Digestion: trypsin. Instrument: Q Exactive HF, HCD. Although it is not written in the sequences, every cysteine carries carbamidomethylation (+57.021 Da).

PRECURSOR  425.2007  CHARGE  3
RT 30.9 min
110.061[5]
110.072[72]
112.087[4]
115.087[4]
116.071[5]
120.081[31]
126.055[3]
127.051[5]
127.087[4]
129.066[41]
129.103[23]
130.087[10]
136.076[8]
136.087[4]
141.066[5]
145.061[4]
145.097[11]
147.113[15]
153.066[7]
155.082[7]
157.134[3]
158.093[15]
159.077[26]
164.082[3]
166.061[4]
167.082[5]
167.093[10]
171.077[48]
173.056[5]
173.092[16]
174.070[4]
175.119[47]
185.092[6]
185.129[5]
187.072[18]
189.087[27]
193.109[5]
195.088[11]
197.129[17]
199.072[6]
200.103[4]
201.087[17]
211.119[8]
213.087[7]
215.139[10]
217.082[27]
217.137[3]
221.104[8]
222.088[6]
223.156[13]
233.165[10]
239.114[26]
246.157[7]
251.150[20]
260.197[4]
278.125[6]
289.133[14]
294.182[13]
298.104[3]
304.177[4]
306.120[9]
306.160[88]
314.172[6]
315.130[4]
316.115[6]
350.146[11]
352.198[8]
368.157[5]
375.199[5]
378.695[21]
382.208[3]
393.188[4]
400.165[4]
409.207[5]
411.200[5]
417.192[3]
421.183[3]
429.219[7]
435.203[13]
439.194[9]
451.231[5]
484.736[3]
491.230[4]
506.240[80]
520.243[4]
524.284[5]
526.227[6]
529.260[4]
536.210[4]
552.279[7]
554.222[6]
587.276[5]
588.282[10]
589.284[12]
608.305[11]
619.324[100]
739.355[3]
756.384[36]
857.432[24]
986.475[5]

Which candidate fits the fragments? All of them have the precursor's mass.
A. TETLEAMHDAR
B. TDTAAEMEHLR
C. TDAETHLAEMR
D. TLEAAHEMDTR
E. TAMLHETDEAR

The answer is C. The counts of b and y ions that match are 2 for A, 3 for B, 12 for C, 2 for D and 4 for E.

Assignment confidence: confident, 99%
Annotation: {"110.07": "immonium H", "112.09": "immonium R-NH3", "157.13": "int LA-CO", "158.09": "y1-NH3", "159.08": "int DA-CO", "173.09": "int AE-CO", "175.12": "y1", "185.13": "int LA", "187.07": "int DA", "189.09": "a2", "199.07": "b2-H2O", "201.09": "int AE", "211.12": "int TH-CO", "217.08": "b2", "221.10": "int TH-H2O", "223.16": "int HL-CO", "239.11": "int TH", "251.15": "int HL", "289.13": "y2-NH3", "298.10": "int DAE-H2O", "306.16": "y2", "314.17": "int LAE", "316.12": "int DAE", "350.15": "int ETH-H2O", "352.20": "int THL", "368.16": "int ETH", "378.70": "y6++", "417.19": "y3-H2O", "429.22": "y7++", "435.20": "y3", "439.19": "int AETH", "451.23": "int HLAE", "484.74": "y8-H2O++", "506.24": "y4", "529.26": "y9++", "619.32": "y5", "739.36": "y6-NH3", "756.38": "y6", "857.43": "y7", "986.48": "y8"}